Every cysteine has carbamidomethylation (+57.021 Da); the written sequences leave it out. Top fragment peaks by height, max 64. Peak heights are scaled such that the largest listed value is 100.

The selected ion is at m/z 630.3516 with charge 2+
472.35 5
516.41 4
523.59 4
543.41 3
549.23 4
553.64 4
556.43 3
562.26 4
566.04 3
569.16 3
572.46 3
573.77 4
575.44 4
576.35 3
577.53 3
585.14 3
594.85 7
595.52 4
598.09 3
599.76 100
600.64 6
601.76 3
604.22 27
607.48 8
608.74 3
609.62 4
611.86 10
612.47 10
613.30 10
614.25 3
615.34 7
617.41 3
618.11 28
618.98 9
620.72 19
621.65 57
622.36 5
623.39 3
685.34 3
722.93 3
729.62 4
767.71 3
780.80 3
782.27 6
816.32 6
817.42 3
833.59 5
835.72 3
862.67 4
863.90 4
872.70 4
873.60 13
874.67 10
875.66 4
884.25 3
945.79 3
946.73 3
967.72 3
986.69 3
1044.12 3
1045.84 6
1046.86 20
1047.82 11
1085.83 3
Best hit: NVTASSALELVR, 98%
Modifications: none | Precursor mass error: +0.4 ppm | Intensity explained: 24% | Backbone bonds with an ion: 6 of 11 | Observed mass: 1258.689 Da
Interpreted peaks: {"516.41": "y4", "945.79": "y9", "1046.86": "y10", "873.60": "b9", "986.69": "b10", "1085.83": "b11", "612.47": "y5-NH3", "543.41": "b6-NH3", "621.65": "prec-H2O++", "1047.82": "y10 M+1"}

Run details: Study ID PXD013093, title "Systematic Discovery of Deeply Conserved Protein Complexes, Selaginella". The biological material was derived from Selaginella moellendorffii. Sample details: run type: fraction series; material: green tissue; extract: native protein extract, size exclusion chromatography; fraction: SEC fraction 30. Proteolysis: trypsin. For these measurements the instrument was Orbitrap Fusion Lumos. The fragment scans are low resolution (about ±0.5 m/z).